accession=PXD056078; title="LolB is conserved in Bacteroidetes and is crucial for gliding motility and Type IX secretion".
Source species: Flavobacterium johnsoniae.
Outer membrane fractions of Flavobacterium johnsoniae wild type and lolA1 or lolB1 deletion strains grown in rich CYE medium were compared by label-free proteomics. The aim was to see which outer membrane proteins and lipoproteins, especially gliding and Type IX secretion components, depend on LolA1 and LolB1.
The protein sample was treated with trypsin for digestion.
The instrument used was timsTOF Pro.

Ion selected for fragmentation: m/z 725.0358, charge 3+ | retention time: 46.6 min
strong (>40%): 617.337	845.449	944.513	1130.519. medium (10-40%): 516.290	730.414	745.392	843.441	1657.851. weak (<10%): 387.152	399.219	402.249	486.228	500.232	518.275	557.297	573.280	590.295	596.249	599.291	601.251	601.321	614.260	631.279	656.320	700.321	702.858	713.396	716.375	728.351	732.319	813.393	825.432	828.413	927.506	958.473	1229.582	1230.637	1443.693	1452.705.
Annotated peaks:
- 402.25: y3 +INR
- 516.29: y4 +N
- 617.34: y5 +T
- 730.41: y6 +I
- 845.45: y7 +D
- 944.51: y8 +V
- 631.28: b7
- 843.44: b9 +IV
- 958.47: b10 +D
- 1130.52: b12 +GD
- 1229.58: b13 +V
- 1443.69: b15 +VD
- 713.40: y6-NH3
- 828.41: y7-NH3
- 927.51: y8-NH3
- 614.26: b7-NH3
- 825.43: b9-H2O
- 387.15: int(VDGD)
Best match: AGVGNMTIVDGDVVDITNINR 99%
PTMs: none